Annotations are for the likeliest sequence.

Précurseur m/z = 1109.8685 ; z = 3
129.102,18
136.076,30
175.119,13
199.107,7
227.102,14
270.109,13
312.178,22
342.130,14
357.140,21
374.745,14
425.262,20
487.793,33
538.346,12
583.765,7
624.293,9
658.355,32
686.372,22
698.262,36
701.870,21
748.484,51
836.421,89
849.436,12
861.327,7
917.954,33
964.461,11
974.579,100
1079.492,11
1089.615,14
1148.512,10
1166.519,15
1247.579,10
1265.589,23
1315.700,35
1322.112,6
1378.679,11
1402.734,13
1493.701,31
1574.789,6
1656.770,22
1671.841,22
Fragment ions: 175.12 -> y1 +R; 312.18 -> y2 +H; 425.26 -> y3 +I; 538.35 -> y4 +L; 748.48 -> y6 +PL; 374.75 -> y6 2+; 974.58 -> y8 +PE; 487.79 -> y8 2+; 1089.62 -> y9 +D; 1315.70 -> y11 +PE; 658.36 -> y11 2+; 1402.73 -> y12 +S; 701.87 -> y12 2+; 1574.79 -> y14 +GD; 1671.84 -> y15 +P; 836.42 -> y15 2+; 917.95 -> y16 2+ +Y; 686.37 -> b6; 849.44 -> b7 +Y; 964.46 -> b8 +D; 1079.49 -> b9 +D; 1166.52 -> b10 +S; 583.77 -> b10 2+; 1265.59 -> b11 +V; 1378.68 -> b12 +L; 1493.70 -> b13 +D; 1656.77 -> b14 +Y; 1148.51 -> b10-H2O; 1247.58 -> b11-H2O; 624.29 -> b11-H2O 2+; 199.11 -> internal PE-CO; 227.10 -> internal PE; 270.11 -> internal PGD; 342.13 -> internal PED; 357.14 -> internal PGDS; 136.08 -> immonium Y
Plausible peptides:
- KLDETVYDDSVLDYPGDSPEDPEPLLIHR - 0.99
Theoretical neutral mass: 3326.5830 Da | Intensity explained: 92% | Cleavages seen: 19 of 28 | From protein: Ribosome hibernation promoting factor (Amuc_0999, B2UQU2) | Protein positions: 114-142 | Taxon: Akkermansia muciniphila | Precursor neutral mass: 3326.584 Da

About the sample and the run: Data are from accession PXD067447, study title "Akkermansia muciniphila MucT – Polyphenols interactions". Taxonomy: Akkermansia muciniphila ATCC BAA-835. Conditions of this sample: strain: MucT (ATCC BAA-835); material: cells; medium: basal medium; treatment: vehicle control; time: 12 h. The proteins were cleaved with trypsin. Instrument: Orbitrap Exploris 480, HCD.